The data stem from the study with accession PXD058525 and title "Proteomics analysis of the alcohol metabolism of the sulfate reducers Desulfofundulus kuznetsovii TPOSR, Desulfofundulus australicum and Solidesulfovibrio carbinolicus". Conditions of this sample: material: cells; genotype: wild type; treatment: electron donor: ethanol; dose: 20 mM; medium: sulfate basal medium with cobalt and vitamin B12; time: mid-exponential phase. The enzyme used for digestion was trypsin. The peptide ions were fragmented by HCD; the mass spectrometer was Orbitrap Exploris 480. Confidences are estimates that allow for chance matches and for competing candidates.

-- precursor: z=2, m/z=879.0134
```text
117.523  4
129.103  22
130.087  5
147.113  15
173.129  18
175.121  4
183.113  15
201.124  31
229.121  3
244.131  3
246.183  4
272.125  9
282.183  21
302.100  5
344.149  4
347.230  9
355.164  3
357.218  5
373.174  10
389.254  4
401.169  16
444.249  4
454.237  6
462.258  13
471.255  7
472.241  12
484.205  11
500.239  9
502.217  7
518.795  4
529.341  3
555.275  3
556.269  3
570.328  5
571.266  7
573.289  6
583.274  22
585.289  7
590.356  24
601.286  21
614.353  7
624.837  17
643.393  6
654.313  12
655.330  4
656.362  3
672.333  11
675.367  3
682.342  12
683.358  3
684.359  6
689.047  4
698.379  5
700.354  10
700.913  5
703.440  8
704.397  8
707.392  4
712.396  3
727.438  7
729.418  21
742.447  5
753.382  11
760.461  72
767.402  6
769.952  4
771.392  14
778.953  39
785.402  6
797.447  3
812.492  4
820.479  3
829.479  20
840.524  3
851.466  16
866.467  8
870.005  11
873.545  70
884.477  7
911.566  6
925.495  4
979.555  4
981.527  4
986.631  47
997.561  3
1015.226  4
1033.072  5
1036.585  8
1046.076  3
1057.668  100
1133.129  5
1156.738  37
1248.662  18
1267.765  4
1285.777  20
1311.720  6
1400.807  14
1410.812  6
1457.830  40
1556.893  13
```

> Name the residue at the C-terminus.
Lysine [K].

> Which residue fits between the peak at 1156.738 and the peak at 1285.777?
The difference is 129.039, which corresponds to glutamate (E), residue mass 129.043.

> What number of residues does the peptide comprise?
17 residues.

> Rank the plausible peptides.
VTVGDEVAIIGIKDTVK
Confidence in the match: confident

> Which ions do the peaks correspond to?
y1-H2O 129.10, y1-NH3 130.09, y1 147.11, a2 173.13, b2-H2O 183.11, b2 201.12, int EV 229.12, int KD 244.13, y2 246.18, int VGD 272.13, b3-H2O 282.18, int GDE 302.10, int DEV 344.15, y3 347.23, b4 357.22, int TVGD 373.17, int VGDE 401.17, y4-H2O 444.25, b5-H2O 454.24, y4 462.26, b5 472.24, y10 2+ 529.34, a6 573.29, b6-H2O 583.27, y5 590.36, b6 601.29, y12 2+ 643.39, b7-H2O 682.34, b7 700.35, y13 2+ 700.91, y6 703.44, y14 2+ 729.42, y7-H2O 742.45, b8-H2O 753.38, y7 760.46, y15-H2O 2+ 769.95, b8 771.39, y15 2+ 778.95, b16-NH3 2+ 797.45, y16-H2O 2+ 820.48, y16 2+ 829.48, b9-H2O 866.47, precursor-H2O 2+ 870.01, y8 873.55, b9 884.48, b10-H2O 979.56, y9 986.63, b10 997.56, y10 1057.67, y11 1156.74, y12-H2O 1267.77, y12 1285.78, y13 1400.81, y14 1457.83, y15 1556.89